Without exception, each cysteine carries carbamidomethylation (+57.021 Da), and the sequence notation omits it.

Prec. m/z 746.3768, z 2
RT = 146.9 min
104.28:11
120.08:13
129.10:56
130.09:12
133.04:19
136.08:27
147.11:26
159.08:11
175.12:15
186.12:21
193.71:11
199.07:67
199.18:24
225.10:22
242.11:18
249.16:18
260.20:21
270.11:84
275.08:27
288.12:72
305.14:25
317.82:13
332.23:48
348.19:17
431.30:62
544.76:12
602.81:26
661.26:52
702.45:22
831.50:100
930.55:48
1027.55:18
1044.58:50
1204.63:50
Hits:
  [+42.0106]-SSACNVESAIVGKK (99%)
Formula: C61H106N18O23S | Calculated mass: 1490.7399 Da | Share of listed intensity explained: 72% | Bond coverage: 7 of 13 | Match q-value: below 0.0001 | Protein: Glutamyl-tRNA synthetase (TRIADDRAFT_54976, B3RQG2) | Precursor neutral mass: 1490.739 Da
Assigned peaks:
m/z 129.10: y1-H2O
m/z 130.09: y1-NH3
m/z 133.04: Imm-C(cam)
m/z 147.11: y1
m/z 159.08: SA internal
m/z 186.12: GK internal
m/z 199.07: b2-H2O
m/z 270.11: b3-H2O
m/z 275.08: CN internal
m/z 288.12: b3
m/z 332.23: y3
m/z 431.30: y4
m/z 602.81: y11^2+
m/z 661.26: b6
m/z 702.45: y7
m/z 831.50: y8
m/z 930.55: y9
m/z 1204.63: y11

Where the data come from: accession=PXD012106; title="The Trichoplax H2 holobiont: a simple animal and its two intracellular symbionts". The sample under study is from Trichoplax sp. H2. The sample: material: whole animals. Enzymatic digestion was performed using trypsin. Fragmentation: HCD; instrument: Q Exactive.